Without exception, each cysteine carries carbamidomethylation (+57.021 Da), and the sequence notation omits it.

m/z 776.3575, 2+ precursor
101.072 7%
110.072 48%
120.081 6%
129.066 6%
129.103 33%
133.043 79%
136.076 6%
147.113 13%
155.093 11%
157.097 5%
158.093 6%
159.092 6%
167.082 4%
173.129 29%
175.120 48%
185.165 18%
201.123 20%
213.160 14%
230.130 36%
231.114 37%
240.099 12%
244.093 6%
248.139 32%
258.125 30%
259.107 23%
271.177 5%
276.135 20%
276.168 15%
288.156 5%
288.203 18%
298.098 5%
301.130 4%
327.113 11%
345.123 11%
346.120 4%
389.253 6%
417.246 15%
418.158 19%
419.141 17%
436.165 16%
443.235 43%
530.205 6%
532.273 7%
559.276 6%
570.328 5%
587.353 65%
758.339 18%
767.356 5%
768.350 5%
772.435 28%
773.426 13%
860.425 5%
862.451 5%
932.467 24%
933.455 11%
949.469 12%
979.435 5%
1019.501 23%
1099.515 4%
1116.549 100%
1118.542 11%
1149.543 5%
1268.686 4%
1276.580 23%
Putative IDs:
- QFCPSCGQPTLTR - 99%
Mods: only the fixed ones | Monoisotopic mass: 1550.6970 Da | Cleavages seen: 9 of 12 | Protein match: 20S-pre-rRNA D-site endonuclease NOB1 (NCU08904, Q7S0A4) | Protein positions: 310-322 | Organism: Neurospora crassa
Annotated peaks:
101.072 7% (a1)
110.072 48% (none)
120.081 6% (immonium F)
129.066 6% (none)
129.103 33% (none)
133.043 79% (immonium C(cam))
136.076 6% (none)
147.113 13% (none)
155.093 11% (none)
157.097 5% (none)
158.093 6% (y1-NH3)
159.092 6% (none)
167.082 4% (none)
173.129 29% (none)
175.120 48% (y1)
185.165 18% (none)
201.123 20% (none)
213.160 14% (none)
230.130 36% (none)
231.114 37% (none)
240.099 12% (none)
244.093 6% (none)
248.139 32% (a2)
258.125 30% (b2-H2O)
259.107 23% (b2-NH3)
271.177 5% (none)
276.135 20% (b2)
276.168 15% (y2)
288.156 5% (none)
288.203 18% (none)
298.098 5% (none)
301.130 4% (none)
327.113 11% (CPS-H2O internal)
345.123 11% (CPS internal)
346.120 4% (CGQ internal)
389.253 6% (y3)
417.246 15% (none)
418.158 19% (b3-H2O)
419.141 17% (b3-NH3)
436.165 16% (b3)
443.235 43% (none)
530.205 6% (PSCGQ internal)
532.273 7% (none)
559.276 6% (none)
570.328 5% (y5-NH3)
587.353 65% (y5)
758.339 18% (none)
767.356 5% (prec-H2O++)
768.350 5% (none)
772.435 28% (y7)
773.426 13% (none)
860.425 5% (none)
862.451 5% (none)
932.467 24% (y8)
933.455 11% (none)
949.469 12% (none)
979.435 5% (none)
1019.501 23% (y9)
1099.515 4% (y10-NH3)
1116.549 100% (y10)
1118.542 11% (none)
1149.543 5% (none)
1268.686 4% (none)
1276.580 23% (y11)

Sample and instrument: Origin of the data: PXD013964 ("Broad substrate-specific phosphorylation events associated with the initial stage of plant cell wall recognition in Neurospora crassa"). Material from Neurospora crassa was analysed. Conditions of this sample: strain: FGSC 2489; genotype: wild type; medium: Vogel's salts, pre-grown on 2% sucrose; treatment: cellobiose; dose: 0.5%; time: 2 minute. enzyme=trypsin. The data come from Q Exactive.